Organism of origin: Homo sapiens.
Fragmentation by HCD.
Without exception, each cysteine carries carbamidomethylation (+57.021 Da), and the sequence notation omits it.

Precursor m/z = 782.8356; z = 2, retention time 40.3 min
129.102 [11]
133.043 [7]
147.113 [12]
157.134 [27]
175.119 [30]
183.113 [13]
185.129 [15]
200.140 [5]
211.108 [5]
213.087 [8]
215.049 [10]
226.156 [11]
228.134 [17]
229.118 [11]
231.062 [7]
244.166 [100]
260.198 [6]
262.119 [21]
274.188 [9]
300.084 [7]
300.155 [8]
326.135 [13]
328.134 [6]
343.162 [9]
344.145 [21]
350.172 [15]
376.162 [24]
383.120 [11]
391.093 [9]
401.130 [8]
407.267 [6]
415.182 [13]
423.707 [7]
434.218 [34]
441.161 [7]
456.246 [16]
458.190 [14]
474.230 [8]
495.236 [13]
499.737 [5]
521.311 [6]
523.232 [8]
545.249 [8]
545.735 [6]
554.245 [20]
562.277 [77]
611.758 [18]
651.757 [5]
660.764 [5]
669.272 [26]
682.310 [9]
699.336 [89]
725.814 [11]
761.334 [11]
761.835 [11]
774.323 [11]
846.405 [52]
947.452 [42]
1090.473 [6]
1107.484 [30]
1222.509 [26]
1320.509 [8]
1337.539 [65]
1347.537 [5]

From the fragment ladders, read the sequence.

For the precursor at m/z 782.8356 in charge state 2+, the neutral mass is 1563.657 Da.

The y-ion series, read from the C-terminus, with a start of 19.018 (water plus a proton):
y1 175.119: +156.101 = R
y2 274.188: +99.069 = V
y3 434.218: +160.030 = C(+57.02)
y4 562.277: +128.059 = Q
y5 699.336: +137.059 = H
y6 846.405: +147.069 = F
y7 947.452: +101.047 = T
y8 1107.484: +160.032 = C(+57.02)
y9 1222.509: +115.025 = D
y10 1337.539: +115.030 = D
Beyond the last y ion, up to the whole peptide (MH+): 227.12 = a gap (could be A + R, or L/I + N, or Q + V, in either order)

Series: b; read from: N-terminus; start: a proton (1.007):
b2 228.134: +227.127 = a gap (could be A + R, or L/I + N, or Q + V, in either order)
b3 343.162: +115.028 = D
b4 458.190: +115.028 = D

These steps get as far as [gap 227.127]DDCTFHQCVR, leaving the gaps open.

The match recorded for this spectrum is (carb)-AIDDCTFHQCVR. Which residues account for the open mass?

227.127 Da is (carb)-AI, whose residues add up to 227.127.
Its calculated mass is 1563.656 Da, and the precursor gives 1563.657.

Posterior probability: 0.99
Peak assignments:
- C(cam) immonium, 133.043
- y1+, 175.119
- a2+, 200.140
- b2+, 228.134
- int. ID, 229.118
- int. DD, 231.062
- y2+, 274.188
- b3+, 343.162
- int. IDD, 344.145
- int. DDC, 391.093
- y6++, 423.707
- y3+, 434.218
- b4+, 458.190
- y7++, 474.230
- y4-NH3+, 545.249
- y8-NH3++, 545.735
- y8++, 554.245
- y4+, 562.277
- y9++, 611.758
- y10-NH3++, 660.764
- y10++, 669.272
- y5-NH3+, 682.310
- y5+, 699.336
- y11++, 725.814
- prec-NH3++, 774.323
- y6+, 846.405
- y7+, 947.452
- y8+, 1107.484
- y9+, 1222.509
- y10-NH3+, 1320.509
- y10+, 1337.539